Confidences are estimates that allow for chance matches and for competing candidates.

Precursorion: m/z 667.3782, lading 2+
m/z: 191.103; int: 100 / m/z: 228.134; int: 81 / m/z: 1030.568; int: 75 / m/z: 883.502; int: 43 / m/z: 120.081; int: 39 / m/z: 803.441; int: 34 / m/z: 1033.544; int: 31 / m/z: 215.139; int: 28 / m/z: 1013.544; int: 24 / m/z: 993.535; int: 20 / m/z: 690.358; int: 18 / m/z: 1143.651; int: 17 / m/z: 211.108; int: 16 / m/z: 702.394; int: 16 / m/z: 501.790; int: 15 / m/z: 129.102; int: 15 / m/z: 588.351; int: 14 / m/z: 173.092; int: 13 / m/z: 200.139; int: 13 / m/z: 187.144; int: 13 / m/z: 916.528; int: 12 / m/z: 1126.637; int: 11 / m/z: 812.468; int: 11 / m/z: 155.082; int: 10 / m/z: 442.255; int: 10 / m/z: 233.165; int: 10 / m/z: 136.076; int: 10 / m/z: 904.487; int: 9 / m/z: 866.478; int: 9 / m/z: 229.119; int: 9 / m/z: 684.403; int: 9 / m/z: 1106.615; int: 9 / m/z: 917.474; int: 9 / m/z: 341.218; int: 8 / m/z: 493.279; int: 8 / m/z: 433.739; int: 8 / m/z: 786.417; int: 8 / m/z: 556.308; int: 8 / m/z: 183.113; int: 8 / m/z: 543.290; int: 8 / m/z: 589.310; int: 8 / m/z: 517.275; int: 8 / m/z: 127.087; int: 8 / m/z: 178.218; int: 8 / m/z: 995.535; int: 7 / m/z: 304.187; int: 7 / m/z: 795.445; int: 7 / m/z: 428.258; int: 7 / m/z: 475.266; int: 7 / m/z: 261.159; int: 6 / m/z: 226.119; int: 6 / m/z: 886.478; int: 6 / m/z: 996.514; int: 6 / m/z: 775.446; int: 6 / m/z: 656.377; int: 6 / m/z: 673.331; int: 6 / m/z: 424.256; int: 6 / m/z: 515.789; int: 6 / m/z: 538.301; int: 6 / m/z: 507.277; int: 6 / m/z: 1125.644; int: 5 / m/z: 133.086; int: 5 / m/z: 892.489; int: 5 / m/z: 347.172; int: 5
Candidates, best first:
1. LNITNKQAFITA (prob. 0.99)
Calculated mass: 1332.7402 Da
Precursor mass error: +1.3 ppm
Intensity explained: 65%
Backbone bonds with an ion: 9 of 11
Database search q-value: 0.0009
Source protein: Carbamoyl-phosphate synthase [ammonia], mitochondrial (CPS1, P31327)
Observed mass: 1332.742 Da
Stretches of unproven order: L1-N2, T11-A12
Interpreted peaks:
m/z: 191.103; int: 100; ion: y2 / m/z: 228.134; int: 81; ion: b2 / m/z: 1030.568; int: 75; ion: b9 / m/z: 883.502; int: 43; ion: b8 / m/z: 120.081; int: 39; ion: imm(F) / m/z: 803.441; int: 34; ion: ? / m/z: 1033.544; int: 31; ion: ? / m/z: 215.139; int: 28; ion: internal-IT / m/z: 1013.544; int: 24; ion: b9-NH3 / m/z: 993.535; int: 20; ion: y9 / m/z: 690.358; int: 18; ion: ? / m/z: 1143.651; int: 17; ion: b10 / m/z: 211.108; int: 16; ion: b2-NH3 / m/z: 702.394; int: 16; ion: ? / m/z: 501.790; int: 15; ion: ? / m/z: 129.102; int: 15; ion: ? / m/z: 588.351; int: 14; ion: ? / m/z: 173.092; int: 13; ion: y2-H2O / m/z: 200.139; int: 13; ion: a2 / m/z: 187.144; int: 13; ion: internal-IT-CO / m/z: 916.528; int: 12; ion: ? / m/z: 1126.637; int: 11; ion: ? / m/z: 812.468; int: 11; ion: b7 / m/z: 155.082; int: 10; ion: ? / m/z: 442.255; int: 10; ion: b8++ / m/z: 233.165; int: 10; ion: internal-FI-CO / m/z: 136.076; int: 10; ion: ? / m/z: 904.487; int: 9; ion: ? / m/z: 866.478; int: 9; ion: b8-NH3 / m/z: 229.119; int: 9; ion: ? / m/z: 684.403; int: 9; ion: b6 / m/z: 1106.615; int: 9; ion: y10 / m/z: 917.474; int: 9; ion: ? / m/z: 341.218; int: 8; ion: b3 / m/z: 493.279; int: 8; ion: ? / m/z: 433.739; int: 8; ion: b8-NH3++ / m/z: 786.417; int: 8; ion: ? / m/z: 556.308; int: 8; ion: b5 / m/z: 183.113; int: 8; ion: ? / m/z: 543.290; int: 8; ion: ? / m/z: 589.310; int: 8; ion: ? / m/z: 517.275; int: 8; ion: ? / m/z: 127.087; int: 8; ion: ? / m/z: 178.218; int: 8; ion: ? / m/z: 995.535; int: 7; ion: ? / m/z: 304.187; int: 7; ion: y3 / m/z: 795.445; int: 7; ion: ? / m/z: 428.258; int: 7; ion: ? / m/z: 475.266; int: 7; ion: internal-KQAF / m/z: 261.159; int: 6; ion: internal-FI / m/z: 226.119; int: 6; ion: ? / m/z: 886.478; int: 6; ion: ? / m/z: 996.514; int: 6; ion: ? / m/z: 775.446; int: 6; ion: ? / m/z: 656.377; int: 6; ion: ? / m/z: 673.331; int: 6; ion: ? / m/z: 424.256; int: 6; ion: b4-H2O / m/z: 515.789; int: 6; ion: b9++ / m/z: 538.301; int: 6; ion: b5-H2O / m/z: 507.277; int: 6; ion: b9-NH3++ / m/z: 1125.644; int: 5; ion: b10-H2O / m/z: 133.086; int: 5; ion: ? / m/z: 892.489; int: 5; ion: y8 / m/z: 347.172; int: 5; ion: internal-QAF

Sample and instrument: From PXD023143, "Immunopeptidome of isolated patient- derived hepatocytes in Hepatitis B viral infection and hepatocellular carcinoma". Derived from Homo sapiens. Sample details: extract: HLA-I bound peptides (immunoprecipitation). No digest: the peptides were measured without adding a protease. Measured on Orbitrap Fusion Lumos (HCD).